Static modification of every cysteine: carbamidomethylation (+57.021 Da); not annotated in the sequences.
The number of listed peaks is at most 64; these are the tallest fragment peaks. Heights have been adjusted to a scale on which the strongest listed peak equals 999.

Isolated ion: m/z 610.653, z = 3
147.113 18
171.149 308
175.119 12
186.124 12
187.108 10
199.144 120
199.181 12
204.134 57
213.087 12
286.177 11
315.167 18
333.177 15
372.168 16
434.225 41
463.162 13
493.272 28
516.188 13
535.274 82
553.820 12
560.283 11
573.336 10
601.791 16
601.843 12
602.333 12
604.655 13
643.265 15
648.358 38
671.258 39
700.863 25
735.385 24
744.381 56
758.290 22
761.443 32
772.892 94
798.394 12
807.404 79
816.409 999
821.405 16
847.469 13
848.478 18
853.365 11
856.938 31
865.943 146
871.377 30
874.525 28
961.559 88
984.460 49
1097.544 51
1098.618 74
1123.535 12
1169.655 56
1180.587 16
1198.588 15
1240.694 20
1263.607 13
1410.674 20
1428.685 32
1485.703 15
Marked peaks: 147.113 y1 | 171.149 a2 | 186.124 y2-H2O | 187.108 y2-NH3 | 199.144 b2 | 204.134 y2 | 286.177 b3 | 315.167 y3-H2O | 333.177 y3 | 434.225 y4 | 535.274 y5 | 604.655 precursor-H2O+++ | 648.358 y6 | 700.863 y13++ | 744.381 y14++ | 761.443 y7 | 772.892 y15++ | 807.404 y16-H2O++ | 816.409 y16++ | 856.938 y17-H2O++ | 865.943 y17++ | 874.525 y8 | 961.559 y9 | 1098.618 y10 | 1169.655 y11 | 1240.694 y12
Peptide: VVSGSCAAHSLLITTEGK 99%
Elemental formula: C77H132N22O27S
Calculated monoisotopic mass: 1828.9353 Da
Protein's organism: Homo sapiens
Order not fixed by the main ion series: none

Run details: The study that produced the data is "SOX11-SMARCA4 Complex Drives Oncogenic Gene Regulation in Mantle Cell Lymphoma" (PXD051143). Source species: Homo sapiens. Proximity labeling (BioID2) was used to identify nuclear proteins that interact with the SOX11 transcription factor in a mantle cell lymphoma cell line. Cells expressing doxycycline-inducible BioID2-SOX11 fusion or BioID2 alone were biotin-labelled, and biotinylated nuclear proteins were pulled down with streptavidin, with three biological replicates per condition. Sample details: strain: JVM2; material: nuclear protein extract; genotype: BioID2 only (control); treatment: doxycycline 0.1 ug/mL and biotin 50 uM; time: 24 h; extract: streptavidin pull-down of biotinylated proteins. Proteolytic enzyme: trypsin. Recorded with HCD fragmentation (instrument: Orbitrap Fusion Lumos).